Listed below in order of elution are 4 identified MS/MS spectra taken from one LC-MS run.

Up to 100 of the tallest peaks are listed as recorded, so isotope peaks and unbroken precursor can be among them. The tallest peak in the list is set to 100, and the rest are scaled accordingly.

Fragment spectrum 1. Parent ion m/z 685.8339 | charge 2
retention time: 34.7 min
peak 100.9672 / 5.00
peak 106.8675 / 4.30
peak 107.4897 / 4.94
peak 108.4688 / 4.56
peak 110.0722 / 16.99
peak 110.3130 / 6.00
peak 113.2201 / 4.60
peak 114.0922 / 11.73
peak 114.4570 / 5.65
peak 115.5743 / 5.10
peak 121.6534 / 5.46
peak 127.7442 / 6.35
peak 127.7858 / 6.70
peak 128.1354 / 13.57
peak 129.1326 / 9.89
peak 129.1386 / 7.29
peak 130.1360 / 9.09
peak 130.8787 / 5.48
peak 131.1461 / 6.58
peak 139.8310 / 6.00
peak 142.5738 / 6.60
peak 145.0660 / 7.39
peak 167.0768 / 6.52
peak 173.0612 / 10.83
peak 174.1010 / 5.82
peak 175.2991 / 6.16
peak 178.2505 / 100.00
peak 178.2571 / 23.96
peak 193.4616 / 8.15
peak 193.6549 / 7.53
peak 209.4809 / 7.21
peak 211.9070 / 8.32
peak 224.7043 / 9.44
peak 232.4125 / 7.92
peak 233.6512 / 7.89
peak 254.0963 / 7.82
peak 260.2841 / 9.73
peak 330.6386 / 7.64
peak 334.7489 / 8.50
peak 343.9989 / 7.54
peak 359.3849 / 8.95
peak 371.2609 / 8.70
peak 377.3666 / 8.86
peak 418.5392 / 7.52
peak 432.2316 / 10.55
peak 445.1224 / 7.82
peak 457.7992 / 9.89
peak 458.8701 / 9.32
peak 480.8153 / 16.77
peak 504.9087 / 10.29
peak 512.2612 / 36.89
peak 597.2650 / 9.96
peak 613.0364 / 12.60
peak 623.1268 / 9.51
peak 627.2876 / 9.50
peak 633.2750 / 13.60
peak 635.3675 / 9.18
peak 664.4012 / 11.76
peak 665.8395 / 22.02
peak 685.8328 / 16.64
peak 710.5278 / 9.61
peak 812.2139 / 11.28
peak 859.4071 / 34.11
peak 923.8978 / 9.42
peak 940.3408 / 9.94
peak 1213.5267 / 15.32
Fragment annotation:
imm. H 110.0722
reporter ion 128.1354
reporter ion 129.1326
reporter ion 129.1386
reporter ion 130.1360
reporter ion 131.1461
b(2) 432.2316
y(4) 512.2612
y(5) 627.2876
precursor(2+) 685.8328
b(6) 859.4071
Interpretation: [TMT6plex]-SDTNPDHAER (fairly confident, 90%)
Intensity explained: 23%
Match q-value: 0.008
Source protein: Cobyrinic acid ac-diamide synthase (Dhaf_1984, B8FRA9)
Location: 222-231
Taxon: Desulfitobacterium hafniense
Neutral mass: 1369.653 Da
Residues whose order the peaks leave open: S1-D2, T3-P5, H7-R10

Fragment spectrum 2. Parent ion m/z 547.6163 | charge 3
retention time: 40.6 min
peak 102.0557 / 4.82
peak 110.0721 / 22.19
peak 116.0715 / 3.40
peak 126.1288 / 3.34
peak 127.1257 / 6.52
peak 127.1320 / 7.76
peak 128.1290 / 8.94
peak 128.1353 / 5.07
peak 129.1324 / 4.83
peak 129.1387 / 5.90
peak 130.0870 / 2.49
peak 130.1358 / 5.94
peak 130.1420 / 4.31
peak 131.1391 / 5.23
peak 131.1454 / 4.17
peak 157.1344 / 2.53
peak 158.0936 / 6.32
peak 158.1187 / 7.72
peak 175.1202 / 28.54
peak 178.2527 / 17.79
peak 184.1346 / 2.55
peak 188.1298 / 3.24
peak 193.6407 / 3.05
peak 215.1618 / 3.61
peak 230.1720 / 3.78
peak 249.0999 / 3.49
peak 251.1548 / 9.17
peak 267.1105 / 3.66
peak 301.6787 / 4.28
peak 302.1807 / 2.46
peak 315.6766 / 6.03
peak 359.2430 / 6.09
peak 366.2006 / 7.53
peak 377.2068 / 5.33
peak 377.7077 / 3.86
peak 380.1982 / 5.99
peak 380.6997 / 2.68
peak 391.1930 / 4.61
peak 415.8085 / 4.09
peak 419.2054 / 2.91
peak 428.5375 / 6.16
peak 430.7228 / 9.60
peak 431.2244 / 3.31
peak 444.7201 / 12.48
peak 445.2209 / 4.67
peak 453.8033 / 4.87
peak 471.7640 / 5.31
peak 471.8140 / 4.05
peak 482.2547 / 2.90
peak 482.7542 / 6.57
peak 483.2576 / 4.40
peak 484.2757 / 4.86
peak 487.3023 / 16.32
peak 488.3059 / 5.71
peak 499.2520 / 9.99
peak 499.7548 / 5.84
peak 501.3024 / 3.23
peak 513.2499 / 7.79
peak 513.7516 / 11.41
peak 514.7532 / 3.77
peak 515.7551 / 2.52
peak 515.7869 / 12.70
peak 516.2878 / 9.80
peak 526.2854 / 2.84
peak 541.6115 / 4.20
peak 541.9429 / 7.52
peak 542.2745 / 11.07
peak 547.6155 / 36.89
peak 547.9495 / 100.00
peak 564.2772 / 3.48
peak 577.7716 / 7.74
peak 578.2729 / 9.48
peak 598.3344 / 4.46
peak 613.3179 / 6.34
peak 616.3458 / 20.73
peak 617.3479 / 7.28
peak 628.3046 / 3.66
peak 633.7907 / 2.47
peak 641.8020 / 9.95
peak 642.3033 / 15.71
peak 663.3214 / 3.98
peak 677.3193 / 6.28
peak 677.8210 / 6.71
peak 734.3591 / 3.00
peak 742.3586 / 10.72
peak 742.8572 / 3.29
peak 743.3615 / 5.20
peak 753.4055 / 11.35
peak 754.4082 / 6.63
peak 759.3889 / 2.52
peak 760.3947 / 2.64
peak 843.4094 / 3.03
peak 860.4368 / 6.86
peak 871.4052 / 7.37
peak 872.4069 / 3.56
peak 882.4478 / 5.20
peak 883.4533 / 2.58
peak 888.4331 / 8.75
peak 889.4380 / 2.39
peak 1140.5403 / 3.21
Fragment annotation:
imm. E 102.0557
imm. H 110.0721
reporter ion 126.1288
reporter ion 127.1257
reporter ion 127.1320
reporter ion 128.1290
reporter ion 128.1353
reporter ion 129.1324
reporter ion 129.1387
reporter ion 130.1358
reporter ion 130.1420
reporter ion 131.1391
reporter ion 131.1454
y(1)-NH3 158.0936
y(1) 175.1202
b(1)(2+) 193.6407
whole tag 230.1720
int EH-H2O 249.0999
b(2)(2+) 251.1548
int EH 267.1105
b(3)(2+) 315.6766
y(3) 359.2430
y(6)(2+) 377.2068
y(6)(2+) iso1 377.7077
b(4)(2+) 380.1982
b(4)(2+) iso1 380.6997
b(5)(2+) 444.7201
b(5)(2+) iso1 445.2209
b(2)-NH3 484.2757
y(4) 487.3023
y(4) iso1 488.3059
b(2) 501.3024
b(6)(2+) 513.2499
precursor-H2O(3+) 541.6115
precursor-NH3(3+) 541.9429
precursor-NH3(3+) iso1 542.2745
precursor(3+) 547.6155
b(7)(2+) 577.7716
b(7)(2+) iso1 578.2729
y(5)-H2O 598.3344
b(3)-NH3 613.3179
y(5) 616.3458
y(5) iso1 617.3479
b(8)(2+) 641.8020
b(9)(2+) 677.3193
b(9)(2+) iso1 677.8210
b(4)-NH3 742.3586
b(4)-NH3 iso1 743.3615
y(6) 753.4055
y(6) iso1 754.4082
b(4) 759.3889
a(5) 860.4368
b(5)-NH3 871.4052
b(5)-NH3 iso1 872.4069
y(7) 882.4478
y(7) iso1 883.4533
b(5) 888.4331
b(5) iso1 889.4380
y(9) 1140.5403
Interpretation: [TMT6plex]-RDEEEHEQALR (confident, 99%)
Intensity explained: 59%
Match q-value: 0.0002
Source protein: Rubrerythrin diiron-binding domain-containing protein (Dhaf_1750, B8FPY2)
Location: 43-53
Taxon: Desulfitobacterium hafniense
Neutral mass: 1639.827 Da
Residues whose order the peaks leave open: none

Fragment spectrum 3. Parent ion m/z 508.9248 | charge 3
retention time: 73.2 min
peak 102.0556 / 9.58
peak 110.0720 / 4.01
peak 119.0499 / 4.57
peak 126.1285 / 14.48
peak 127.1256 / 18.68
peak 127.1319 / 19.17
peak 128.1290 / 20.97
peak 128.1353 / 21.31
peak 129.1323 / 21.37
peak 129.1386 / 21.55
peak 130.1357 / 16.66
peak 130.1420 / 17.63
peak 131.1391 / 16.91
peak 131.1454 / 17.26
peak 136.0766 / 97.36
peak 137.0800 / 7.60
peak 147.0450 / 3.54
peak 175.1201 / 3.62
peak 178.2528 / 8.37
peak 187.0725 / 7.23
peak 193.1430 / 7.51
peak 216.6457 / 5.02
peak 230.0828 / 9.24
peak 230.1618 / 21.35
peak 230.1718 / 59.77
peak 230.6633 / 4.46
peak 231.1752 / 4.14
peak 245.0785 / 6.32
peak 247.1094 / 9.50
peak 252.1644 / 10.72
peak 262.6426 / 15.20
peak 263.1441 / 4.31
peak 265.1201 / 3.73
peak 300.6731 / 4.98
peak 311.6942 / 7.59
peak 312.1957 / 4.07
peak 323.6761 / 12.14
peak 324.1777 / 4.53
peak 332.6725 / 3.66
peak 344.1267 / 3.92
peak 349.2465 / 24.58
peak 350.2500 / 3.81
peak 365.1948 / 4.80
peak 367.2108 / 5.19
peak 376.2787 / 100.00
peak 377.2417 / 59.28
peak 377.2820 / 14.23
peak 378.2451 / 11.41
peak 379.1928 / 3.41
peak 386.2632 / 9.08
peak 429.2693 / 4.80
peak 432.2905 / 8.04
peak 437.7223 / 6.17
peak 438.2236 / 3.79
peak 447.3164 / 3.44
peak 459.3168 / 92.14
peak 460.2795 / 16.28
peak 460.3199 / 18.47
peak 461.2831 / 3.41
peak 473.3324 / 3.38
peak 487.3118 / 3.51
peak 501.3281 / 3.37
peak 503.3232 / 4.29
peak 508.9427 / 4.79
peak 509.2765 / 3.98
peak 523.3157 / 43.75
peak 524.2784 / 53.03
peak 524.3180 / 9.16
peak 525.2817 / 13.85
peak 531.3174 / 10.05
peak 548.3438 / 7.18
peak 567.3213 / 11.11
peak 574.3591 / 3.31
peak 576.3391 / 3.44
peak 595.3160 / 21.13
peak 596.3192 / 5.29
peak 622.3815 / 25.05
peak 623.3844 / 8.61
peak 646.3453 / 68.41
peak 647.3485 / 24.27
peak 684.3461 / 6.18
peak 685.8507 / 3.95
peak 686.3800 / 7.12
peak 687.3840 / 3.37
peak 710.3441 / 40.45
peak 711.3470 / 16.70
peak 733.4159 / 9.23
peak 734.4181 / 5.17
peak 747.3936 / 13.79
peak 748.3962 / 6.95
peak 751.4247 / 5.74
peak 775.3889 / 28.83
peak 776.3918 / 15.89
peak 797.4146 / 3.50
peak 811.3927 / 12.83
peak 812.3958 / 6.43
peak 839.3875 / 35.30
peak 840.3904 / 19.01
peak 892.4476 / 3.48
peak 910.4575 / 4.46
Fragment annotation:
imm. E 102.0556
reporter ion 126.1285
reporter ion 127.1256
reporter ion 127.1319
reporter ion 128.1290
reporter ion 128.1353
reporter ion 129.1323
reporter ion 129.1386
reporter ion 130.1357
reporter ion 130.1420
reporter ion 131.1391
reporter ion 131.1454
imm. Y 136.0766
imm. Y iso1 137.0800
int AD 187.0725
whole tag 230.1718
whole tag iso1 231.1752
int DE 245.0785
a(1) 349.2465
a(1) iso1 350.2500
y(1) 376.2787
b(1) 377.2417
y(1) iso1 377.2820
b(1) iso1 378.2451
y(2)-CH4SO 459.3168
b(2)-CH4SO 460.2795
y(2)-CH4SO iso1 460.3199
b(2)-CH4SO iso1 461.2831
y(2) 523.3157
b(2) 524.2784
y(2) iso1 524.3180
b(2) iso1 525.2817
b(3)-CH4SO 531.3174
a(3) 567.3213
b(3) 595.3160
b(3) iso1 596.3192
y(3)-CH4SO 622.3815
y(3)-CH4SO iso1 623.3844
b(4)-CH4SO 646.3453
b(4)-CH4SO iso1 647.3485
y(3) 686.3800
y(3) iso1 687.3840
b(4) 710.3441
b(4) iso1 711.3470
y(4)-CH4SO 751.4247
b(5)-CH4SO 775.3889
b(5)-CH4SO iso1 776.3918
y(4)-H2O 797.4146
a(5) 811.3927
a(5) iso1 812.3958
b(5) 839.3875
b(5) iso1 840.3904
Interpretation: [TMT6plex]-FM[Oxidation]ADEYM[Oxidation]K[TMT6plex] (confident, 99%)
Intensity explained: 81%
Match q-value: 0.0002
Source protein: Transcriptional regulator, LysR family (Dhaf_4911, B8G0G9)
Location: 245-252
Taxon: Desulfitobacterium hafniense
Neutral mass: 1523.753 Da
Residues whose order the peaks leave open: none

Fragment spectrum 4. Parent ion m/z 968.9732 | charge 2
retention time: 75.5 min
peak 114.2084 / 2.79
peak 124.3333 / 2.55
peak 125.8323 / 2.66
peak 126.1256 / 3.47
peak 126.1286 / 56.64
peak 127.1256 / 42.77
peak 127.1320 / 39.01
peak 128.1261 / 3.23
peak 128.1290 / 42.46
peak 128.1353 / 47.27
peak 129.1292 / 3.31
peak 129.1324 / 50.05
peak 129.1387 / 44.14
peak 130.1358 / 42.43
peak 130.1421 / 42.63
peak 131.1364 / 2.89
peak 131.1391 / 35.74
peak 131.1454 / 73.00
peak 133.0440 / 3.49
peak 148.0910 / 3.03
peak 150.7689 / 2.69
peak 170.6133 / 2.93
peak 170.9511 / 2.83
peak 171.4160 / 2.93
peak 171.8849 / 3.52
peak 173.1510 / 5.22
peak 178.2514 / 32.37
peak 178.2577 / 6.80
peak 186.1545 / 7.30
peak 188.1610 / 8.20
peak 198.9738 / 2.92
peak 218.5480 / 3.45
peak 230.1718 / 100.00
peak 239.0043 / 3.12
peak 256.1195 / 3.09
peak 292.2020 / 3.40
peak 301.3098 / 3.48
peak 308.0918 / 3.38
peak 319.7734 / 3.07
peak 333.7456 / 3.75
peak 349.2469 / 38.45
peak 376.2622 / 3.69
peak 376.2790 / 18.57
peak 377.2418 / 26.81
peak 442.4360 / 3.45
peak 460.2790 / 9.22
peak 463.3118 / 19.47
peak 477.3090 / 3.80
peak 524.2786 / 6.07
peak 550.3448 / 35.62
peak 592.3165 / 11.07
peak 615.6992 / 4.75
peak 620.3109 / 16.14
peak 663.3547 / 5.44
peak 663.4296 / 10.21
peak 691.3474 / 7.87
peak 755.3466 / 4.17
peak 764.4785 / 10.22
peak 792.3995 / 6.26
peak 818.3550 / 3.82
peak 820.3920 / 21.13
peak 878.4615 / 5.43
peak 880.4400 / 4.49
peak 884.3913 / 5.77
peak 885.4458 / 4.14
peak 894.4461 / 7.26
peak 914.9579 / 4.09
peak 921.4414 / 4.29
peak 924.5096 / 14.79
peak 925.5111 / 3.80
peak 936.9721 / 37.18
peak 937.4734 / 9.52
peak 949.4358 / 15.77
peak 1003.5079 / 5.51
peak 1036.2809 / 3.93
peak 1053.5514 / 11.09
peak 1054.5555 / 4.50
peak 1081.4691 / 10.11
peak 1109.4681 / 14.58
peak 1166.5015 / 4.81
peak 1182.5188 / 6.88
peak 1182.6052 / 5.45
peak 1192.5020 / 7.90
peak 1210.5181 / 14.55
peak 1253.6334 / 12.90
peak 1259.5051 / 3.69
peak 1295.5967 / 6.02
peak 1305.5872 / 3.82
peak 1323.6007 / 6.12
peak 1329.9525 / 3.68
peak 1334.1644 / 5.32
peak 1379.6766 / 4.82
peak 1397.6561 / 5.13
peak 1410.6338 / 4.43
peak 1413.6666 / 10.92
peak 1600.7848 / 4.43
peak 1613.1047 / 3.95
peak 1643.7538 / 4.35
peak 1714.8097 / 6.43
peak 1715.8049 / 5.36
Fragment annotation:
reporter ion 126.1256
reporter ion 126.1286
reporter ion 127.1256
reporter ion 127.1320
reporter ion 128.1261
reporter ion 128.1290
reporter ion 128.1353
reporter ion 129.1292
reporter ion 129.1324
reporter ion 129.1387
reporter ion 130.1358
reporter ion 130.1421
reporter ion 131.1364
reporter ion 131.1391
reporter ion 131.1454
imm. C(cam) 133.0440
whole tag 230.1718
a(1) 349.2469
y(1) 376.2790
b(1) 377.2418
b(2)-CH4SO 460.2790
y(2) 463.3118
b(2) 524.2786
y(3) 550.3448
b(3)-CH4SO 620.3109
y(4) 663.4296
b(4)-CH4SO 691.3474
b(4) 755.3466
y(5) 764.4785
b(5)-CH4SO 820.3920
b(5) 884.3913
y(6) 924.5096
y(6) iso1 925.5111
precursor-CH4SO(2+) 936.9721
precursor-CH4SO(2+) iso1 937.4734
b(6)-CH4SO 949.4358
y(7) 1053.5514
y(7) iso1 1054.5555
b(7)-CH4SO 1109.4681
y(8) 1182.6052
b(8)-CH4SO 1210.5181
y(9) 1253.6334
b(9)-CH4SO 1323.6007
b(10)-CH4SO 1410.6338
y(10) 1413.6666
Interpretation: [TMT6plex]-FM[Oxidation]C[Carbamidomethyl]AEEC[Carbamidomethyl]TISSK[TMT6plex] (confident, 99%)
Intensity explained: 78%
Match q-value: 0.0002
Source protein: Probable nitronate monooxygenase (Dhaf_3819, B8FRS5)
Location: 195-206
Taxon: Desulfitobacterium hafniense
Neutral mass: 1935.932 Da
Residues whose order the peaks leave open: none

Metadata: Sample from Desulfitobacterium hafniense DCB-2. Sample conditions: strain: DCB-2; material: cells; extract: OFF-Gel peptide fraction; fraction: 02. Digestion was done with trypsin. The mass spectrometer used was Orbitrap Fusion Lumos, with HCD as the fragmentation method.